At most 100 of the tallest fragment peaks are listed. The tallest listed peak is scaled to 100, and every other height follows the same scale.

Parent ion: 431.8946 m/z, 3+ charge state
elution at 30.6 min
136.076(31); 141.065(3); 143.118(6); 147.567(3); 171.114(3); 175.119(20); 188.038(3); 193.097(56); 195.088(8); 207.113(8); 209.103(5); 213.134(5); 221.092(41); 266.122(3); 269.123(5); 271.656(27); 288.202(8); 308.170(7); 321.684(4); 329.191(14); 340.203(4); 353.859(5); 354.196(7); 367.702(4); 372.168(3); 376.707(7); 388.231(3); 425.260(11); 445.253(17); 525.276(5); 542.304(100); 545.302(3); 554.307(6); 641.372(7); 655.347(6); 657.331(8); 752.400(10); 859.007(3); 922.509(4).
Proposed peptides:
* YAHGLPTEHIR [near certain]
Mods: none | Mass error: -0.5 ppm | Matched intensity: 29% | Bond coverage: 8 of 10 | Measured neutral mass: 1292.662 Da | Order not fixed by the main ion series: Y1-A2, G4-L5
Fragment ions: 175.12 (y1) | 288.20 (y2) | 425.26 (y3) | 213.13 (y3^2) | 554.31 (y4) | 655.35 (y5) | 752.40 (y6) | 376.71 (y6^2) | 922.51 (y8) | 353.86 (y9^3) | 372.17 (b3) | 367.70 (y6-18^2) | 207.11 (a2) | 266.12 (internal AHG) | 308.17 (internal HGL) | 136.08 (Imm-Y)

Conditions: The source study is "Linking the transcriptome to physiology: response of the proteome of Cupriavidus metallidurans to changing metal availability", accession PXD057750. Organism(s): Cupriavidus metallidurans CH34. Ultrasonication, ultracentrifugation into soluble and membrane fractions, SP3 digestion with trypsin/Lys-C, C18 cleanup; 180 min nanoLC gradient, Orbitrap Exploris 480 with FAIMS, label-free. Experimental condition: medium: Tris-buffered mineral salt medium with sodium gluconate. Protease for the digest: trypsin. Recorded with HCD fragmentation (instrument: Orbitrap Exploris 480).